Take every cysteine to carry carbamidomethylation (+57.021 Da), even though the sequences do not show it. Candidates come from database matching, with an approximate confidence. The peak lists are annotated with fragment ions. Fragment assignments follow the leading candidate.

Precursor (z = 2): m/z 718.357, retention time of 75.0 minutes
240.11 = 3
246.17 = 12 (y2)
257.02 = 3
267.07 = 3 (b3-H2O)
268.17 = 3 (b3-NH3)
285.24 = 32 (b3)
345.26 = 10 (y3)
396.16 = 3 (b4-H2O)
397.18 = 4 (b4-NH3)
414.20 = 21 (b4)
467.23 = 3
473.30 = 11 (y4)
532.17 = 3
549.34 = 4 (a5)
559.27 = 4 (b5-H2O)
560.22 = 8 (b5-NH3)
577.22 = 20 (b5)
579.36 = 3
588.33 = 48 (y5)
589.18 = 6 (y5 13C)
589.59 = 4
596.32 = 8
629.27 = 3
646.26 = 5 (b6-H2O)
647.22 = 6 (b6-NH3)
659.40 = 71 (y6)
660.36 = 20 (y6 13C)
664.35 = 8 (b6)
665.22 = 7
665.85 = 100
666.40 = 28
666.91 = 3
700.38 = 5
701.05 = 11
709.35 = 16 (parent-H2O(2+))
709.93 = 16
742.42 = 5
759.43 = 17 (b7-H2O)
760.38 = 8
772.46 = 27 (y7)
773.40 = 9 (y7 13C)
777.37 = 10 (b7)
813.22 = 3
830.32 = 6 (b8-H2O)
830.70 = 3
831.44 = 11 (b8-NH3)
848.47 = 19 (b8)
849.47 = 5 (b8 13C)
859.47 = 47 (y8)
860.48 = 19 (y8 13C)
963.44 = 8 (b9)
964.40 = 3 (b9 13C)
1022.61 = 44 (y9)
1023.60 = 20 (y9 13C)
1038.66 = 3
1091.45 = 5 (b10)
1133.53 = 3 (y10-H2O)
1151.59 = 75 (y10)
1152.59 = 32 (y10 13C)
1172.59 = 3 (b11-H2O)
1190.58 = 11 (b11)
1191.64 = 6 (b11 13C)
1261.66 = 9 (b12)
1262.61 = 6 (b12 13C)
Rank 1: NGIEYSIADQVAR - confident
Mods: none
Molecular formula: C61H98N18O22
Theoretical neutral mass: 1434.7103 Da
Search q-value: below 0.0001
Neutral mass: 1434.699 Da
Stretches of unproven order: N1-I3

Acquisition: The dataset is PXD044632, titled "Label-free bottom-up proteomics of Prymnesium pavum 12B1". Origin (species): Prymnesium parvum. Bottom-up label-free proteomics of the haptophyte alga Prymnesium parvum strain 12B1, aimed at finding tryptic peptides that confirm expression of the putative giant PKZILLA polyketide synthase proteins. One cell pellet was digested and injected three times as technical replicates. Sample conditions: strain: 12B1; material: lyophilized cell pellet; extract: tryptic peptides (urea/SDS lysate). The protease here was trypsin. Measured on Orbitrap Fusion (CID). Fragments were measured at unit resolution, so match them within 0.5 m/z.